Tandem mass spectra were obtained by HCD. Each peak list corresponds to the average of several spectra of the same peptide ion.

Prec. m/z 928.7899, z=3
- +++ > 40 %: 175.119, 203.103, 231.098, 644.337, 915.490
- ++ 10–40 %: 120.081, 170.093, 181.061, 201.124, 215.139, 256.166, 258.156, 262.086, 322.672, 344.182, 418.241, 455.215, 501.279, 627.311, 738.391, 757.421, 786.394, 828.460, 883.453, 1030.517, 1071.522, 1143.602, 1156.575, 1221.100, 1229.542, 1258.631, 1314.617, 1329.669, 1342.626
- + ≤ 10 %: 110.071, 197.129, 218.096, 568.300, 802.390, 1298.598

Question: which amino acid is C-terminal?
Arginine, i.e. R.

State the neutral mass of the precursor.
Take the m/z, subtract 1.00728, multiply what remains by 3, and you get 2783.348 Da.

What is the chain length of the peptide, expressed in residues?
26 residues long.

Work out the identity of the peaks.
{"175.119": "y1", "418.241": "y4", "644.337": "y6", "322.672": "y6^2+", "757.421": "y7", "828.460": "y8", "915.490": "y9", "1030.517": "y10", "1143.602": "y11", "1258.631": "y12", "1329.669": "y13", "1071.522": "y20^2+", "1156.575": "y22^2+", "1221.100": "y23^2+", "231.098": "b2", "344.182": "b3", "1229.542": "b11", "1342.626": "b12", "627.311": "y6-17", "455.215": "b4-18", "203.103": "a2", "1314.617": "a12", "197.129": "int TL-18", "215.139": "int TL", "120.081": "immonium F"}

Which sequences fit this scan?
  TELEGIFNDSTLLADLDSALPEGSVR and a sodium ion in place of a proton (+21.982 Da), position not fixed by the fragments (almost certain)

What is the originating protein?
Formyltetrahydrofolate deformylase (purU, P37051), residues 52 to 77.

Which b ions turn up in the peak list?
b2, b3, b11 and b12.

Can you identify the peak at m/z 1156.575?
You are looking at y22^2+ at m/z 1156.575, which corresponds to the last 22 residues (GIFNDSTLLADLDSALPEGSVR), charge 2+.

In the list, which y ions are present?
y1, y4, y6, y7, y8, y9, y10, y11, y12, y13, y20, y22 and y23.